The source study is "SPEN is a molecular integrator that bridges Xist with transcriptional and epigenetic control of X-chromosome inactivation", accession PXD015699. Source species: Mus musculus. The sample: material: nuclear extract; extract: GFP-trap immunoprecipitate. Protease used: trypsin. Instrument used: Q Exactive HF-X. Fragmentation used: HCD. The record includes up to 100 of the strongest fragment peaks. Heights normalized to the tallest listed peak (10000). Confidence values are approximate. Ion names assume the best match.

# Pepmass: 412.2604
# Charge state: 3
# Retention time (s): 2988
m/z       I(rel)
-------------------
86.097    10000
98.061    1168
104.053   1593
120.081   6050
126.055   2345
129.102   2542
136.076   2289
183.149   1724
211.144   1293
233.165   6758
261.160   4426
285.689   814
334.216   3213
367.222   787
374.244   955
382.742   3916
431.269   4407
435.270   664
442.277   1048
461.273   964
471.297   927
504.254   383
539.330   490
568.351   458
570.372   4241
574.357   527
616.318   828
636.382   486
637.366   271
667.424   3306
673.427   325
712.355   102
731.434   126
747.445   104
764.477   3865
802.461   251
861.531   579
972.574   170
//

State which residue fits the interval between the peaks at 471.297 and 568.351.
The residue matching the gap of 97.054 is proline (P), residue mass 97.053.

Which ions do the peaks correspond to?
570.372 -> y5+, 285.689 -> y5++, 667.424 -> y6+ +P, 334.216 -> y6++, 764.477 -> y7+ +P, 382.742 -> y7++, 861.531 -> y8+ +P, 431.269 -> y8++, 261.160 -> b2+ +IF, 374.244 -> b3+ +L, 471.297 -> b4+ +P, 568.351 -> b5+ +P, 129.102 -> y1-H2O+, 747.445 -> y7-NH3+, 233.165 -> a2+, 183.149 -> internal-LP-CO, 211.144 -> internal-LP, 86.097 -> immonium L/I, 120.081 -> immonium F

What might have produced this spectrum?
IFLPPPPGIRK
P(correct): 99%
Another precursor seems to contribute: MMGLEVLGEKK [z=3] - 461.273 -> y4+, 574.357 -> y5+, 673.427 -> y6+, 802.461 -> y7+, 972.574 -> y9+